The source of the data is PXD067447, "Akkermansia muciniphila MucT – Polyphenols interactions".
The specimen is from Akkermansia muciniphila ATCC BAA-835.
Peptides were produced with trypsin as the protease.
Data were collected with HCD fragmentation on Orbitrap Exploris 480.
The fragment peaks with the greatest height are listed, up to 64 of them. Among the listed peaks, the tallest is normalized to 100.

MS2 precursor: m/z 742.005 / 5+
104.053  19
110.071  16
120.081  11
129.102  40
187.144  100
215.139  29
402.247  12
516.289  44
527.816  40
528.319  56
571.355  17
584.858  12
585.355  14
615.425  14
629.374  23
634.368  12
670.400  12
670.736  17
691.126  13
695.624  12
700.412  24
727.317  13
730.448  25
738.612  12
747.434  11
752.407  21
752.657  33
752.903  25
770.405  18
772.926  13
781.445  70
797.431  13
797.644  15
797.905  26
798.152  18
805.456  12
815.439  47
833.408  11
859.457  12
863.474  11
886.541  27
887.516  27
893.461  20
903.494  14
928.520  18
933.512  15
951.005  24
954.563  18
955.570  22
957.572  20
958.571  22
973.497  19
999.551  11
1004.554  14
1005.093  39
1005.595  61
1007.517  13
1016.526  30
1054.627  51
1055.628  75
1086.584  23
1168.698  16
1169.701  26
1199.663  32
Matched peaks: y4 = 402.247, y5 = 516.289, y6 = 629.374, y7 = 700.412, y8 = 815.439, y9 = 928.520, y10 = 999.551, y15 2+ = 781.445, b9 = 973.497, b10 = 1086.584, b11 = 1199.663, b19 2+ = 951.005, b20 2+ = 1016.526, y8-H2O = 797.431, y15-NH3 2+ = 772.926, b20-H2O 2+ = 1007.517, int. PKIHSA = 634.368, imm(M) = 104.053, imm(H) = 110.071
Proposed peptides:
  SVTRTEALDLIKDGTVSGGMIPKIHSAIDALNAGVR (strong, 90%)
Calculated mass: 3704.9883 Da
Bonds covered: 13 of 35
Source protein: Acetylglutamate kinase (argB, B2URE3)
Residues: 230-265
Protein's organism: Akkermansia muciniphila
Observed mass: 3704.989 Da
Residues the ladder does not order: S1-D9, K12-G19, P22-S26, A33-R36
Probable co-eluting peptide: TIDELKKLNLPAGVDITIRI (3+), giving b2 = 215.139, y6 = 730.448, y8 = 886.541, y9 = 957.572, y10 = 1054.627, b10 = 1168.698